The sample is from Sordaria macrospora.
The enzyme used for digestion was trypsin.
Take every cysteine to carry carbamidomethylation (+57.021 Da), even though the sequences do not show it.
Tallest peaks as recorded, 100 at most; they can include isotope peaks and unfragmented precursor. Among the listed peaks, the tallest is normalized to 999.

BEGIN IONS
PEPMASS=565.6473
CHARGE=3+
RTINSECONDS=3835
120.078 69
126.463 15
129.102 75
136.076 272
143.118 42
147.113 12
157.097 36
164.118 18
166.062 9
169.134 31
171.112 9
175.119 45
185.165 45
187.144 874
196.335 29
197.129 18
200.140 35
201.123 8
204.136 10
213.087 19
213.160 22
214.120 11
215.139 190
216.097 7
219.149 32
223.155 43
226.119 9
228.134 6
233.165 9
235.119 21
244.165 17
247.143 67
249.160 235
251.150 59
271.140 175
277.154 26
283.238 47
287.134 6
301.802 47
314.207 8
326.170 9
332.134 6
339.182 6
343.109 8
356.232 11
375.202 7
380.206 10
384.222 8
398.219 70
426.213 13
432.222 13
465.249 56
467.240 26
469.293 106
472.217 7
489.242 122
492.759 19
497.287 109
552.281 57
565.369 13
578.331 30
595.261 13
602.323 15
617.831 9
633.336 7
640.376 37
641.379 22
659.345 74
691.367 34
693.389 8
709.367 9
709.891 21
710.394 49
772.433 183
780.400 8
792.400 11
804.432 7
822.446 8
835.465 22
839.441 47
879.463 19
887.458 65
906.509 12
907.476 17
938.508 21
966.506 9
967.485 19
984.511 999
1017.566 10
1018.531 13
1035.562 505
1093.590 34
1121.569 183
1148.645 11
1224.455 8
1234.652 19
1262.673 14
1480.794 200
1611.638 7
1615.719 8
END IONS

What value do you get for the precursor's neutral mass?
It is 1693.920 Da, since (m/z − 1.00728) × 3 gives that value.

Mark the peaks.
y1 +R at 175.119, y3 +AE at 375.202, y4 +G at 432.222, y5 +G at 489.242, y6 +I at 602.323, y7 +G at 659.345, y8 +L at 772.433, y9 +D at 887.458, y10 +P at 984.511, y10^2 at 492.759, y11 +H at 1121.569, y12 +L at 1234.652, y12^2 at 617.831, y13^2 +F at 691.367, y14 +V at 1480.794, b2 +TI at 215.139, b3 +V at 314.207, y2-NH3 at 287.134, y5-NH3 at 472.217, y10-H2O at 966.506, y10-NH3 at 967.485, y11-H2O^2 at 552.281, b2-H2O at 197.129, a2 at 187.144, internal-LG-CO at 143.118, internal-LG at 171.112, internal-IV-CO at 185.165, internal-PD at 213.087, internal-IV at 213.160, internal-VF-CO at 219.149, internal-LH-CO at 223.155, internal-GIG at 228.134, internal-HP at 235.119, internal-VF at 247.143, internal-LH at 251.150, internal-PDL at 326.170, internal-FLH at 398.219, internal-VFLH at 497.287

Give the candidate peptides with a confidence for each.
- TIVFLHPDLGIGGAER	high

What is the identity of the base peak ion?
It is y10 at m/z 984.511: the last 10 residues (PDLGIGGAER), charge 1+.

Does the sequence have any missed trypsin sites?
No missed cleavages.

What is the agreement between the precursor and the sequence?
The theoretical m/z is 565.6457, which gives an error of +2.9 ppm.